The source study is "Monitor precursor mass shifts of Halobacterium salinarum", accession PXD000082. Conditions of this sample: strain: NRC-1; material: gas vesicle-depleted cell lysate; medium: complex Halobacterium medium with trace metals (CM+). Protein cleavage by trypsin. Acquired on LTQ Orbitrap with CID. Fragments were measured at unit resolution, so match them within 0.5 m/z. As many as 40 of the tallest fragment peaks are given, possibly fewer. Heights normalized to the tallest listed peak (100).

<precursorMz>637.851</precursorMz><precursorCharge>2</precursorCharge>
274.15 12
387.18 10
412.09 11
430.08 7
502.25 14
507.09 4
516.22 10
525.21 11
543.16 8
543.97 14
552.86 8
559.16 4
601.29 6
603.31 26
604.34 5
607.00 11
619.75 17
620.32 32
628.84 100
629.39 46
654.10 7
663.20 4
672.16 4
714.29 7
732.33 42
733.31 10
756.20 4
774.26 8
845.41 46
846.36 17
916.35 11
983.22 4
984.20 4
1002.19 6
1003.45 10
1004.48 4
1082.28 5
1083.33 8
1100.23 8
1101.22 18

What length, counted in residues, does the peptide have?
It has 12 residues.

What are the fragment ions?
y2 (274.15), y3 (387.18), y4 (516.22), y5 (603.31), y6 (732.33), y7 (845.41), y8 (916.35), y9 (1003.45), y9 2+ (502.25), y10 2+ (552.86), b5 (430.08), b6 (543.16), b7 (672.16), y6-H2O (714.29), b5-H2O (412.09), b6-H2O (525.21), parent-H2O 2+ (628.84), y5 isotope (604.34), y6 isotope (733.31), y7 isotope (846.36), y9 isotope (1004.48)

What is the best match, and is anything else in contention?
IGTSAIESELVR (0.99)

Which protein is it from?
Chemotaxis protein (cheW1, Q9HQW5, Halobacterium salinarum), residues 122 to 133.